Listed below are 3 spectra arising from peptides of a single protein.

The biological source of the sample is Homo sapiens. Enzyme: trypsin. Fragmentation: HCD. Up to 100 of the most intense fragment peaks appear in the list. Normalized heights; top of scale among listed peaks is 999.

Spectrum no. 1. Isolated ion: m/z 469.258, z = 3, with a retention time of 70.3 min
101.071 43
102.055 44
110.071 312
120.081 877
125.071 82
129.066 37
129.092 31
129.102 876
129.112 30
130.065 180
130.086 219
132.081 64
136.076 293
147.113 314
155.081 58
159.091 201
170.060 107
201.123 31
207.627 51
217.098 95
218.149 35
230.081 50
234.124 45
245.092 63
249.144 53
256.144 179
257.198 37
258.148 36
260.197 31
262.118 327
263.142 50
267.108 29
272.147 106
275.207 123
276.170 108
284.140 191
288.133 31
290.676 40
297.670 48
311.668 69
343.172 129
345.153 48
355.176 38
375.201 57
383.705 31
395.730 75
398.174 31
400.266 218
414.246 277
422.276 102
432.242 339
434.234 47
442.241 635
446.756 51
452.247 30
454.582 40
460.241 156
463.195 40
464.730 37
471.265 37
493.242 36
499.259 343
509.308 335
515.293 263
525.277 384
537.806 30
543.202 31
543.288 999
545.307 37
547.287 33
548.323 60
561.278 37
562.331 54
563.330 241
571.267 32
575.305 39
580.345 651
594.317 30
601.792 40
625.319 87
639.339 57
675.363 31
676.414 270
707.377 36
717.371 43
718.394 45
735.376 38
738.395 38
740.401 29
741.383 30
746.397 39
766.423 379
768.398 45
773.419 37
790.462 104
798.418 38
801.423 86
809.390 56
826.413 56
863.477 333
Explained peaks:
* 147.113 = y1+
* 275.207 = y2+
* 422.276 = y3+
* 509.308 = y4+
* 580.345 = y5+
* 290.676 = y5++
* 766.423 = y6+
* 863.477 = y7+
* 432.242 = y7++
* 343.172 = b3+
* 442.241 = b4+
* 543.288 = b5+
* 272.147 = b5++
* 826.413 = b7+
* 129.102 = y1-H2O+
* 130.086 = y1-NH3+
* 257.198 = y2-H2O+
* 562.331 = y5-H2O+
* 375.201 = y6-NH3++
* 525.277 = b5-H2O+
* 263.142 = b5-H2O++
* 311.668 = b6-H2O++
* 809.390 = b7-NH3+
* 129.112 = a1+
* 414.246 = a4+
* 515.293 = a5+
* 201.123 = internal VT
* 256.144 = internal PW-CO
* 276.170 = internal FK
* 284.140 = internal PW
* 345.153 = internal WAS
* 355.176 = internal PWA
* 717.371 = internal PWASFK
* 102.055 = imm(E)
* 120.081 = imm(F)
* 159.091 = imm(W)
Interpretation: REGVTPWASFKK (0.99)

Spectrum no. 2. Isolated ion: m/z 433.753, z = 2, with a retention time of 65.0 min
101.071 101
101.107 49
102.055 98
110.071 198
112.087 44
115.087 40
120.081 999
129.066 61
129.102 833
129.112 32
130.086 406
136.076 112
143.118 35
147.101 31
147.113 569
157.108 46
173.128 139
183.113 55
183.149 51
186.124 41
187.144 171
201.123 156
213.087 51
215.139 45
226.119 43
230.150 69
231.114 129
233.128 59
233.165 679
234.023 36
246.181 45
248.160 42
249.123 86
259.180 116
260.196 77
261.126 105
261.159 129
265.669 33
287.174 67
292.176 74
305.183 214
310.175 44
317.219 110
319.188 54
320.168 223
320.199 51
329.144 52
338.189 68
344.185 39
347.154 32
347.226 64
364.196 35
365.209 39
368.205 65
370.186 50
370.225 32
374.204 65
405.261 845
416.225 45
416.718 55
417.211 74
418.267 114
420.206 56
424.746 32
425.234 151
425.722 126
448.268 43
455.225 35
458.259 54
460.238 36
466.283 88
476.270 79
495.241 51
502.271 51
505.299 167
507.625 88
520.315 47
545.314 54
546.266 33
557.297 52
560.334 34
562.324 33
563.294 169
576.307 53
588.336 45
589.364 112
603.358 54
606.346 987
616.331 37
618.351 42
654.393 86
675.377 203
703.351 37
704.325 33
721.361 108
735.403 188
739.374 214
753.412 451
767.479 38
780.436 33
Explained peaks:
* 147.113 = y1+
* 260.196 = y2+
* 317.219 = y3+
* 418.267 = y4+
* 505.299 = y5+
* 606.346 = y6+
* 753.412 = y7+
* 261.159 = b2+
* 129.102 = y1-H2O+
* 130.086 = y1-NH3+
* 201.123 = y4-NH3++
* 588.336 = y6-H2O+
* 735.403 = y7-H2O+
* 368.205 = y7-H2O++
* 233.165 = a2+
* 424.746 = prec-H2O++
* 425.234 = prec-NH3++
* 231.114 = internal FT-H2O
* 249.123 = internal FT
* 347.154 = internal TSTG
* 101.107 = imm(K)
* 120.081 = imm(F)
Interpretation: LFTSTGLK (0.99)

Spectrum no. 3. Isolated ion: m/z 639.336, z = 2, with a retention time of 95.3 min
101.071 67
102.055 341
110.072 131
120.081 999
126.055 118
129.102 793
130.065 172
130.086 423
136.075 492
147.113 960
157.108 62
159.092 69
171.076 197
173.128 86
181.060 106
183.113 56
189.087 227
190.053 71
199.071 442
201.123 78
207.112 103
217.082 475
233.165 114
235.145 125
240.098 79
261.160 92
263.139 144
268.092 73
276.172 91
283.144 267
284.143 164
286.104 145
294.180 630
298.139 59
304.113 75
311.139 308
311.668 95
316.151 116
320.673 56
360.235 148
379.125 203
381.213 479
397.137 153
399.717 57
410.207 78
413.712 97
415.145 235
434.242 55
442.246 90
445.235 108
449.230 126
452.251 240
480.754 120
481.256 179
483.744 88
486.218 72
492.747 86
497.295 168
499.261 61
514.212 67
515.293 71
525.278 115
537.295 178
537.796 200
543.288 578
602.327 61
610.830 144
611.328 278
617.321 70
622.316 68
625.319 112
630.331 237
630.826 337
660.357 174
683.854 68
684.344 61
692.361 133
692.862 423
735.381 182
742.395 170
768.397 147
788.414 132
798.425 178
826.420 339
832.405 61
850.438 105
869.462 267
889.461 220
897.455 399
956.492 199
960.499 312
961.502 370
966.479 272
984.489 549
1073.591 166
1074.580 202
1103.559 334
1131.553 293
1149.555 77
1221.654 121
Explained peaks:
* 147.113 = y1+
* 294.180 = y2+
* 381.213 = y3+
* 452.251 = y4+
* 735.381 = y6+
* 543.288 = b5+
* 320.673 = b6++
* 826.420 = b7+
* 413.712 = b7++
* 897.455 = b8+
* 449.230 = b8++
* 984.489 = b9+
* 492.747 = b9++
* 1131.553 = b10+
* 129.102 = y1-H2O+
* 130.086 = y1-NH3+
* 276.172 = y2-H2O+
* 434.242 = y4-H2O+
* 410.207 = y7-NH3++
* 1103.559 = y10-H2O+
* 525.278 = b5-H2O+
* 263.139 = b5-H2O++
* 311.668 = b6-H2O++
* 966.479 = b9-H2O+
* 483.744 = b9-H2O++
* 515.293 = a5+
* 798.425 = a7+
* 869.462 = a8+
* 956.492 = a9+
* 630.331 = prec-H2O++
* 630.826 = prec-NH3++
* 173.128 = internal VT-CO
* 183.113 = internal VT-H2O
* 201.123 = internal VT
* 102.055 = imm(E)
* 120.081 = imm(F)
* 159.092 = imm(W)
Interpretation: REGVTPWASFK (0.99)
Likely interfering peptide: ESSEVYFLATQYHGRK (3+), giving b2+ 217.082, b3+ 304.113, y3+ 360.235, y4+ 497.295, y5+ 660.357, y6+ 788.414, y7+ 889.461, y8+ 960.499

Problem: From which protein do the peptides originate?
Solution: A-kinase anchor protein 12 (AKAP12, Q02952).